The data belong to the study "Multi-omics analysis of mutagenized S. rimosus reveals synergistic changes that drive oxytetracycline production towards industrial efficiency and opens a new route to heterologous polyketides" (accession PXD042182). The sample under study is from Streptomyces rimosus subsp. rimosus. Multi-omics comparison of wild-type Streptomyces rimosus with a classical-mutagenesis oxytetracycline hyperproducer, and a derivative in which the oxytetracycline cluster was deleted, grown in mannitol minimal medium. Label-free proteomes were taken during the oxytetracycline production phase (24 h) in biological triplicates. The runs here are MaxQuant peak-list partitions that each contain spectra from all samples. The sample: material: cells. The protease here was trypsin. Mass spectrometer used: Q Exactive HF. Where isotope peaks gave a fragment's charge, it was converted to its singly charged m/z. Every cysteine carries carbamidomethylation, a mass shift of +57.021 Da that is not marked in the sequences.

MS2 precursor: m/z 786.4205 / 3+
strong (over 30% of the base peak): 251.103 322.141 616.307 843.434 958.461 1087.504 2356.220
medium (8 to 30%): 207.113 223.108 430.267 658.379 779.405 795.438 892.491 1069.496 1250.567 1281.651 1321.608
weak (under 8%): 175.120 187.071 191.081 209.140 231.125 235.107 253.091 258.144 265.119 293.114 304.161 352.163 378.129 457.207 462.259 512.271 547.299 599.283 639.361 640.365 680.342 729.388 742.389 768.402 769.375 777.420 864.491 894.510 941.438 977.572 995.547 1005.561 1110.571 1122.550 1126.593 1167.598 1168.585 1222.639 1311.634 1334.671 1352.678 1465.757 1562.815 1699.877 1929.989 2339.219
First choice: DAIKHDVILANGDTVHPVSVEK (99%)
Mods: none; Elemental formula: C103H169N29O34; Calculated monoisotopic mass: 2356.2387 Da; Mass error: +0.4 ppm; Share of listed intensity explained: 25%; Bonds covered: 14 of 21; Protein match: Bifunctional IPC transferase and DIPP synthase (spsI2, A0ABY3YVY7); Position in protein: 98-119; Species: Streptomyces rimosus; Observed mass: 2356.240 Da; Order taken from the database: D1-A2, I3-K4, H5-D6, P17-V18, S19-K22
Fragment annotation:
* 462.26 = y4
* 658.38 = y6
* 795.44 = y7
* 894.51 = y8
* 995.55 = y9
* 1110.57 = y10
* 1167.60 = y11
* 1281.65 = y12
* 1352.68 = y13
* 1465.76 = y14
* 1929.99 = y18
* 187.07 = b2
* 680.34 = b6
* 779.41 = b7
* 892.49 = b8
* 1005.56 = b9
* 1562.82 = b15
* 1699.88 = b16
* 258.14 = y2-H2O
* 640.37 = y6-H2O
* 777.42 = y7-H2O
* 1334.67 = y13-H2O
* 547.30 = b5-H2O
* 864.49 = a8
* 977.57 = a9
* 352.16 = internal HDV
* 512.27 = internal PVSVE